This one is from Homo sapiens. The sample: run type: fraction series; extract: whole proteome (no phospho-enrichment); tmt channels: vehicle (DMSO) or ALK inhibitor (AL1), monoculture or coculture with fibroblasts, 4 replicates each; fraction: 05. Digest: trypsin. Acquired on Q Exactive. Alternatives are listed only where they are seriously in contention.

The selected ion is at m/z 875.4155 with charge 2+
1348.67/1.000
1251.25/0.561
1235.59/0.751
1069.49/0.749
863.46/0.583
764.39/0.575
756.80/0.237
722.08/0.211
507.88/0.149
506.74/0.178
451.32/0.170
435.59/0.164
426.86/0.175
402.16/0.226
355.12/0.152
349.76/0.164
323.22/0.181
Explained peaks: y3 +YGY (402.16) | b4 (764.39) | b5 +V (863.46) | b8 +ENE (1235.59) | b9 +I (1348.67)
Rank 1: (+304.21)-ESGWVENEIYGY
Estimated probability: 0.90
Next best: none found
Theoretical neutral mass: 1748.8218 Da | Precursor mass error: -3.1 ppm | Backbone bonds with an ion: 4 of 11 | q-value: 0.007 | Source protein: Layilin (LAYN, Q6UX15) | Measured neutral mass: 1748.816 Da